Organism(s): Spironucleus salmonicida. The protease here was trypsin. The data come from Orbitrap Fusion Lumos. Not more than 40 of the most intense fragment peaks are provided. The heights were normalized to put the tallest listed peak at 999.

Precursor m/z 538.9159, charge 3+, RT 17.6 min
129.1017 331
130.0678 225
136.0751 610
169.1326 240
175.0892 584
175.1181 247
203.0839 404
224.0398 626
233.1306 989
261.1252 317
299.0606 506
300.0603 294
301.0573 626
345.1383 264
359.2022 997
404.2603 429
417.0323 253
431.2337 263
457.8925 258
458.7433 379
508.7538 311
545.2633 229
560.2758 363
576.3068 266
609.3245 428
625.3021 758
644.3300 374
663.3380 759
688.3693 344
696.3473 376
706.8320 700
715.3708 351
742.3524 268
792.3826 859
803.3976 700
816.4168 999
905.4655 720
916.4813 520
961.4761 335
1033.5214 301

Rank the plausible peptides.
MAYSEQLESGDKTR
Match probability: 90%

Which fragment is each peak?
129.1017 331 unknown
130.0678 225 unknown
136.0751 610 imm Y
169.1326 240 unknown
175.0892 584 a2
175.1181 247 y1
203.0839 404 b2
224.0398 626 unknown
233.1306 989 unknown
261.1252 317 unknown
299.0606 506 unknown
300.0603 294 unknown
301.0573 626 unknown
345.1383 264 int SEQ
359.2022 997 unknown
404.2603 429 y3
417.0323 253 unknown
431.2337 263 unknown
457.8925 258 unknown
458.7433 379 unknown
508.7538 311 y9-NH3^2
545.2633 229 unknown
560.2758 363 unknown
576.3068 266 y5
609.3245 428 unknown
625.3021 758 y11^2
644.3300 374 unknown
663.3380 759 y6
688.3693 344 unknown
696.3473 376 unknown
706.8320 700 y12^2
715.3708 351 unknown
742.3524 268 y13^2
792.3826 859 y7
803.3976 700 unknown
816.4168 999 unknown
905.4655 720 y8
916.4813 520 unknown
961.4761 335 unknown
1033.5214 301 y9
Looks chimeric with: M[Oxidation]ITAVADPSR, 2+, precursor 538.77. Ions: b2 261.1252, y3 359.2022, y5 545.2633, y6 644.3300, y7 715.3708, y8 816.4168